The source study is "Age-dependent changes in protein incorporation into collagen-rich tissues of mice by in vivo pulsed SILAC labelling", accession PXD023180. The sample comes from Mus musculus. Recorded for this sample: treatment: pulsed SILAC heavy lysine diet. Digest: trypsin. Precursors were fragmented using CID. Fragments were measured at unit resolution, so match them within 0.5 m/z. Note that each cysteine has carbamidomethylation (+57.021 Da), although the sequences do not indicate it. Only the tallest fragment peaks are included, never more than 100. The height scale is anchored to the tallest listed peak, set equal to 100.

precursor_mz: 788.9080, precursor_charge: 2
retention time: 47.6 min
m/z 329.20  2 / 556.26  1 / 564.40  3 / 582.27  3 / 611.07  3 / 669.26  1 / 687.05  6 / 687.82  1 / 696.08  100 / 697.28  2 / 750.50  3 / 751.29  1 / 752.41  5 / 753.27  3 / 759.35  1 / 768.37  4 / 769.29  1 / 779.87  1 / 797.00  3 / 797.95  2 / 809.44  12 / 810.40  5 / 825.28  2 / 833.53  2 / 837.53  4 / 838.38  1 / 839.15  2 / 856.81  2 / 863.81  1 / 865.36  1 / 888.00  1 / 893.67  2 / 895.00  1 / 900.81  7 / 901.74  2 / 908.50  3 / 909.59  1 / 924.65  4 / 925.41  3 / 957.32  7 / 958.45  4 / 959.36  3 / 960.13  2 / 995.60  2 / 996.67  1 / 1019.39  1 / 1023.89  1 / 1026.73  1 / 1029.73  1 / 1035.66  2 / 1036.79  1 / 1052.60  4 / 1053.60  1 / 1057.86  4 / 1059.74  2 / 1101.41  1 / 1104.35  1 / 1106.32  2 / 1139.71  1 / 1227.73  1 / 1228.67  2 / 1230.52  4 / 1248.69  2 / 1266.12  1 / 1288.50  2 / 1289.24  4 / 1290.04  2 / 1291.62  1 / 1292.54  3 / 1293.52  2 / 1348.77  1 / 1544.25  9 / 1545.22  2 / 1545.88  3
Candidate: GEP[+15.9949]GPAGSVGPVGAVGPR
Certainty: 70%
Measured neutral mass: 1575.801 Da
Peaks accounted for:
- 329.20: y3
- 582.27: b7
- 611.07: y14++
- 696.08: y16++
- 752.41: y8
- 753.27: y8 M+1
- 768.37: b9
- 769.29: b9 M+1
- 809.44: y9
- 810.40: y9 M+1
- 908.50: y10
- 909.59: y10 M+1
- 1052.60: y12
- 1053.60: y12 M+1
- 1230.52: b15-H2O